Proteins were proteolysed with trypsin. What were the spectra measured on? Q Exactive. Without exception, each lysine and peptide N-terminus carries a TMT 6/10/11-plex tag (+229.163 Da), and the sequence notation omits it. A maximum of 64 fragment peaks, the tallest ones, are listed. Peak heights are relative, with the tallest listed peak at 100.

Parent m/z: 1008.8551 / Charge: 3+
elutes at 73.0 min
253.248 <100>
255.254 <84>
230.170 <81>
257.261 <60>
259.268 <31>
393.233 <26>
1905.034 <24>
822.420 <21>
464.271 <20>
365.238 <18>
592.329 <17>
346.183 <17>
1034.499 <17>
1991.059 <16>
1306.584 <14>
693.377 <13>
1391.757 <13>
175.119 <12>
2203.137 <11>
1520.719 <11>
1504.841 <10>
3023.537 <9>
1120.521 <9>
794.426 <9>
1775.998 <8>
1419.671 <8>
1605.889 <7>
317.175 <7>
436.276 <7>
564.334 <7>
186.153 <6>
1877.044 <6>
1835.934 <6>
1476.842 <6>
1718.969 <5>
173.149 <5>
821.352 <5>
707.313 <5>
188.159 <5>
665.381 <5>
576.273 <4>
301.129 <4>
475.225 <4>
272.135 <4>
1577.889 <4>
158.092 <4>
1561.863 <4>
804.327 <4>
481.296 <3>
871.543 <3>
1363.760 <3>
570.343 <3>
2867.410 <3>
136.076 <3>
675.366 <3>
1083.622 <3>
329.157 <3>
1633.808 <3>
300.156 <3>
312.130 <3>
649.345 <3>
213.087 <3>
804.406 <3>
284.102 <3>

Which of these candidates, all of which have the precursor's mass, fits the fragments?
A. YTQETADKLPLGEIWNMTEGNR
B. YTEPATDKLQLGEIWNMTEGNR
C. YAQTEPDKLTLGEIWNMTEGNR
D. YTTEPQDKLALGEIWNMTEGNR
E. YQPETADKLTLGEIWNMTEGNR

The peptide is YAQTEPDKLTLGEIWNMTEGNR (C). Matched b and y ions stand at 14 for A, 14 for B, 25 for C, 14 for D and 20 for E.

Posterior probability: 99%
Fragment ions: [(136.076, "immonium Y"), (158.092, "y1-17"), (175.119, "y1"), (213.087, "PD internal"), (230.170, "intact tag"), (272.135, "y2-17"), (300.156, "LGE internal"), (301.129, "WN internal"), (329.157, "y3-17"), (346.183, "y3"), (365.238, "a1"), (393.233, "b1"), (436.276, "a2"), (464.271, "b2"), (475.225, "y4"), (564.334, "a3"), (570.343, "PDK internal"), (576.273, "y5"), (592.329, "b3"), (665.381, "a4"), (675.366, "b4-18"), (693.377, "b4"), (707.313, "y6"), (794.426, "a5"), (804.327, "y7-17"), (804.406, "b5-18"), (821.352, "y7"), (822.420, "b5"), (1034.499, "b7"), (1120.521, "y9"), (1306.584, "y11"), (1363.760, "a8"), (1391.757, "b8"), (1419.671, "y12"), (1476.842, "a9"), (1504.841, "b9"), (1520.719, "y13"), (1577.889, "a10"), (1605.889, "b10"), (1633.808, "y14"), (1718.969, "b11"), (1775.998, "b12"), (1877.044, "a13"), (1905.034, "b13"), (1991.059, "y15"), (2203.137, "y17")]